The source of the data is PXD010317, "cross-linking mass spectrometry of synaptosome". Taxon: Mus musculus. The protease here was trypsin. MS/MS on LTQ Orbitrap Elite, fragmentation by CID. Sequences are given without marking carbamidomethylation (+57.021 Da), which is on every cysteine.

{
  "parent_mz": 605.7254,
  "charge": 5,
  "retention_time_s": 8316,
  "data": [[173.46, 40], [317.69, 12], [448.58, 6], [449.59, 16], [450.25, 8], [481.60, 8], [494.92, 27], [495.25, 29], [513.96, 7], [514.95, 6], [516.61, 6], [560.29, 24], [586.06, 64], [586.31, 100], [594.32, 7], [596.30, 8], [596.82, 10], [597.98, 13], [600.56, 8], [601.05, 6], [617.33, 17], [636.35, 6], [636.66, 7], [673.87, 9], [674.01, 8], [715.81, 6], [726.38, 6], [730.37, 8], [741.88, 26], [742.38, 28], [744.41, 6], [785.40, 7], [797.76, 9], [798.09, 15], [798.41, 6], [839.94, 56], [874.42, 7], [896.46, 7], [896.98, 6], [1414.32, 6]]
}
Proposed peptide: HIAQLAGNSDLILPVPAFNVINGGSHAGNK - toss-up, 60%
Observed mass: 3023.591 Da
Fragment annotation: y15(2+) = 741.88, y15(3+) = 494.92, y17(2+) = 839.94, y17(3+) = 560.29, y18(3+) = 597.98, y24(3+) = 797.76, b4 = 450.25, b6(2+) = 317.69, b12(2+) = 617.33, b13(2+) = 673.87, b10-H2O(2+) = 495.25, y15(2+) iso1 = 742.38